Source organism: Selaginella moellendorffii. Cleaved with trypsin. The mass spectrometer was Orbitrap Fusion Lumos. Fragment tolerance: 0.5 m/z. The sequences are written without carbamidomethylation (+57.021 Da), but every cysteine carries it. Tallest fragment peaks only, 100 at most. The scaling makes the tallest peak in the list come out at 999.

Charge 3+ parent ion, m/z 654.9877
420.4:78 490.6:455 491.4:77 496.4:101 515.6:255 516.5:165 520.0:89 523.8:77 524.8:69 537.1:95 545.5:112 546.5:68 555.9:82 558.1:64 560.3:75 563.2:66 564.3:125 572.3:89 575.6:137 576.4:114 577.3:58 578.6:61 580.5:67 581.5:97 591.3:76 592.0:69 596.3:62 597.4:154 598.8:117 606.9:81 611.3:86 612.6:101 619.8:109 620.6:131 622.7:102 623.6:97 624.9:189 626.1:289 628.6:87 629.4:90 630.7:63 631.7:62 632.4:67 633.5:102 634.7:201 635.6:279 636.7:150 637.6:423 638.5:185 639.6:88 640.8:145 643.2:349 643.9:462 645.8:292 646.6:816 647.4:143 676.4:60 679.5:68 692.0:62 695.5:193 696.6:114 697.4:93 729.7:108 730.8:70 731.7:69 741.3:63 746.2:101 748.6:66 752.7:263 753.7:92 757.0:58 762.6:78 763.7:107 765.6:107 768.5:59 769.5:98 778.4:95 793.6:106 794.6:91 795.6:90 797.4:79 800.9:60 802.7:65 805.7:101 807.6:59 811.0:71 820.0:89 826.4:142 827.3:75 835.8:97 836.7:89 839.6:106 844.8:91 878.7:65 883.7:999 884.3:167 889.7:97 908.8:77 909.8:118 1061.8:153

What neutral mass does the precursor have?
It is 1961.941 Da, since (m/z − 1.00728) × 3 gives that value.

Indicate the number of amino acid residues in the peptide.
Length: 18 residues.

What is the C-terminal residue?
K (lysine).

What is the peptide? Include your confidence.
KYEFAISDGGTVNATDFK (90%); YEFAISDGGTVNATDFKK (5%)
The fragments do not clearly separate these candidates.

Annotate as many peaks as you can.
634.7 b12++, 695.5 y6, 696.6 y6 13C, 839.6 b7, 692.0 b13++

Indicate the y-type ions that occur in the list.
y6.

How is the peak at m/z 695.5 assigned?
That peak, m/z 695.5, is y6: the last 6 residues (NATDFK), charge 1+.